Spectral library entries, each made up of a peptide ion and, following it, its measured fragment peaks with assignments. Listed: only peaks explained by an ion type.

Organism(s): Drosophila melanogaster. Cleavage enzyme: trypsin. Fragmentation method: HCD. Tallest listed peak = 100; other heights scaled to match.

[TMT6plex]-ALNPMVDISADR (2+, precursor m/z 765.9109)
112.087 12% (immonium R-NH3); 158.093 20% (y_1-NH3); 159.076 6% (SA internal)
175.119 84% (y_1); 183.113 6% (IS-H2O internal); 187.072 4% (AD internal)
201.106 20% (PM-CO internal); 201.123 9% (IS internal); 212.103 12% (NP internal)
228.134 6% (LN internal); 229.101 32% (PM internal); 230.170 100% (whole tag)
273.119 15% (y_2-NH3); 273.212 43% (a_1); 301.207 81% (b_1)
328.169 9% (PMV internal); 343.144 7% (NPM internal); 344.157 6% (y_3-NH3)
361.183 5% (y_3); 386.296 17% (a_2); 414.291 28% (b_2)
430.205 5% (y_4-H2O); 431.188 12% (y_4-NH3); 443.196 38% (PMVD internal)
448.215 6% (y_4); 500.339 7% (a_3); 528.335 75% (b_3)
543.290 5% (y_5-H2O); 561.299 48% (y_5); 625.386 5% (b_4)
676.326 9% (y_6); 970.524 9% (b_7); 1003.488 10% (y_9)
ID confidence: high, 99%

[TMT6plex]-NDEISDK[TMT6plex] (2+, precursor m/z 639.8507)
230.170 100% (whole tag); 316.218 6% (a_1); 344.213 20% (b_1)
376.276 31% (y_1); 459.240 53% (b_2); 560.289 27% (a_3)
578.335 18% (y_3); 588.283 47% (b_3); 673.371 6% (a_4)
701.369 7% (b_4); 903.426 12% (b_6)
ID confidence: fairly high, 90%

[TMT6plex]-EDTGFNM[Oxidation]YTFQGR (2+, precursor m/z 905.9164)
112.087 9% (immonium R-NH3); 120.081 29% (immonium F); 136.076 30% (immonium Y)
158.093 8% (y_1-NH3); 175.119 27% (y_1); 230.170 50% (whole tag)
232.141 10% (y_2); 331.218 16% (a_1); 343.173 6% (y_3-NH3)
359.214 15% (b_1); 474.241 48% (b_2); 507.269 16% (y_4)
575.291 16% (b_3); 608.317 8% (y_5); 632.311 24% (b_4)
751.385 20% (a_5); 771.378 10% (y_6); 779.380 22% (b_5)
854.419 8% (y_7-CH4SO); 865.425 19% (a_6); 873.919 100% (parent-CH4SO^2)
893.422 38% (b_6); 968.462 7% (y_8-CH4SO); 976.459 18% (b_7-CH4SO)
1040.460 6% (b_7); 1139.524 7% (b_8-CH4SO); 1172.552 14% (y_10-CH4SO)
1240.568 7% (b_9-CH4SO); 1273.598 42% (y_11-CH4SO); 1388.625 18% (y_12-CH4SO)
ID confidence: high, 99%

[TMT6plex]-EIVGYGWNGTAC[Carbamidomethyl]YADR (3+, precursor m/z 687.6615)
112.087 10% (immonium R-NH3); 133.043 9% (immonium C(cam)); 136.076 57% (immonium Y)
155.082 8% (TA-H2O internal); 158.093 17% (y_1-NH3); 159.092 82% (immonium W)
172.072 7% (NG internal); 173.092 14% (TA internal); 175.119 100% (y_1)
187.072 7% (AD internal); 230.171 70% (whole tag); 244.109 8% (GW internal)
273.120 14% (y_2-NH3); 331.218 8% (a_1); 344.158 9% (y_3-NH3)
359.213 23% (b_1); 444.303 12% (a_2); 472.298 33% (b_2)
524.248 8% (y_4); 571.367 27% (b_3); 628.389 36% (b_4)
684.278 10% (y_5); 755.316 10% (y_6); 763.456 11% (a_5)
791.452 14% (b_5); 848.475 21% (b_6); 913.385 12% (y_8)
ID confidence: high, 99%

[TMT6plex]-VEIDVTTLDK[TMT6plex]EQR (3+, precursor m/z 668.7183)
112.087 7% (immonium R-NH3); 158.093 10% (y_1-NH3); 175.119 47% (y_1)
230.170 100% (whole tag); 303.178 11% (y_2); 329.239 10% (b_1)
395.244 11% (y_4^2); 430.287 8% (a_2); 458.282 18% (b_2)
571.367 9% (b_3); 659.881 8% (y_9^2); 686.393 34% (b_4)
785.464 7% (b_5)
ID confidence: high, 99%